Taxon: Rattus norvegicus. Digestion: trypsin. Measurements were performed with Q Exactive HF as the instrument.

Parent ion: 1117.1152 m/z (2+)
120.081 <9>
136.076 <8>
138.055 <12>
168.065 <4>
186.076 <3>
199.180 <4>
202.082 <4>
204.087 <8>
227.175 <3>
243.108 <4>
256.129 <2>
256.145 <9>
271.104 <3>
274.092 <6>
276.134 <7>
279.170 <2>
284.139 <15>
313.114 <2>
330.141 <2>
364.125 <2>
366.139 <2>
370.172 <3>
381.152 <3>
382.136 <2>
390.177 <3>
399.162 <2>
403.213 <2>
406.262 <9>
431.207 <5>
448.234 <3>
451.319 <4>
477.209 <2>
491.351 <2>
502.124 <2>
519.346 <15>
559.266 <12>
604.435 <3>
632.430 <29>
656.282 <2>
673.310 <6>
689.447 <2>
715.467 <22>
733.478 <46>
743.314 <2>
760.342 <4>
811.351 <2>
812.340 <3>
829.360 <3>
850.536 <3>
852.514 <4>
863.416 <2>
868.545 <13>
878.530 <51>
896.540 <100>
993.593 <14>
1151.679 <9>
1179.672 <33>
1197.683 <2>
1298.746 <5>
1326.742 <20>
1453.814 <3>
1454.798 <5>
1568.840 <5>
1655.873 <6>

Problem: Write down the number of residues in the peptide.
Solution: 16 residues long.

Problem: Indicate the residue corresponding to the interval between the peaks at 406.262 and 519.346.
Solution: They sit 113.084 apart, and that matches leucine or isoleucine (L/I) (residue mass 113.084).

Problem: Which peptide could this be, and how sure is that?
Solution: (+304.21)-TIITYPWFQNSSVILF, secure

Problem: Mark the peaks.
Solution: 120.081 -> imm(F) | 136.076 -> imm(Y) | 199.180 -> internal II-CO | 202.082 -> internal NS | 227.175 -> internal II | 243.108 -> internal QN | 256.145 -> internal PW-CO | 276.134 -> internal FQ | 279.170 -> y2 | 284.139 -> internal PW | 330.141 -> internal QNS | 390.177 -> internal FQN | 406.262 -> b1 | 431.207 -> internal PWF | 477.209 -> internal FQNS | 491.351 -> a2 | 519.346 -> b2 | 559.266 -> internal PWFQ | 604.435 -> a3 | 632.430 -> b3 | 673.310 -> internal PWFQN | 715.467 -> b4-H2O | 733.478 -> b4 | 760.342 -> internal PWFQNS | 868.545 -> a5 | 878.530 -> b5-H2O | 896.540 -> b5 | 993.593 -> b6 | 1151.679 -> a7 | 1179.672 -> b7 | 1298.746 -> a8 | 1326.742 -> b8 | 1454.798 -> b9 | 1568.840 -> b10 | 1655.873 -> b11